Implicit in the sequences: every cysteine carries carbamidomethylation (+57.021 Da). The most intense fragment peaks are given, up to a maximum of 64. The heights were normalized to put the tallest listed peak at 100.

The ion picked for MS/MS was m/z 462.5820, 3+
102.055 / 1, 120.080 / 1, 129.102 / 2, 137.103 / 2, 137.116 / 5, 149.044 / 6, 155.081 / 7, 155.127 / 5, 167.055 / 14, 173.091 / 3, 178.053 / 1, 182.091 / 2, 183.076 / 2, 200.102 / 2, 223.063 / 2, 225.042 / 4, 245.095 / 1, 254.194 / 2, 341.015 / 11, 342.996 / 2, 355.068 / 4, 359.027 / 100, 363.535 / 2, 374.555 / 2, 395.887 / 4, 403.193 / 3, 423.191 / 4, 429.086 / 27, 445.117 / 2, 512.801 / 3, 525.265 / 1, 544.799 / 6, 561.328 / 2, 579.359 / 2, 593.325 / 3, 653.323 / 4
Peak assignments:
- 155.127: y1 +K(+8.01)
- 254.194: y2 +V
- 579.359: y5 +PEV
- 544.799: y9(2+)
- 363.535: y9(3+)
- 593.325: y10(2+) +P
- 395.887: y10(3+)
- 137.116: y1-18
- 512.801: y9-64(2+)
- 561.328: y10-64(2+)
- 183.076: b2-18
- 102.055: a1
- 173.091: a2
Sequence: EAPPM(+15.99)EK(+8.01)PEVVK(+8.01) (confidence 85%); none of these (confidence 15%)
Molecular formula: C48[13C]12H100N10[15N]4O20S | Monoisotopic mass: 1384.7243 Da | Precursor error: -0.1 ppm | Matched intensity: 16% | Cleavages seen: 5 of 11 | Protein: Small ribosomal subunit protein uS19 (RPS15, P62841) | Taxon: Homo sapiens | Precursor neutral mass: 1384.724 Da | Residues whose order the peaks leave open: E1-A2, P4-K7, P8-V10

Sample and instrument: Species sampled: Homo sapiens. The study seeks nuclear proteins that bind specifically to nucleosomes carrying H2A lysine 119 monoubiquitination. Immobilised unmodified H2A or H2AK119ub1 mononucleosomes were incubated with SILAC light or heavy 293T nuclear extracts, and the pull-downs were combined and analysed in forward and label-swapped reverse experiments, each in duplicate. Conditions of this sample: strain: HEK293T; material: nuclear extract pull-down; extract: mononucleosome pull-down, in-gel digest; bait: H2AK119ub1 mononucleosome and unmodified H2A mononucleosome mixed. Proteolytic enzyme: trypsin. Note that the data were acquired on Q Exactive with HCD fragmentation.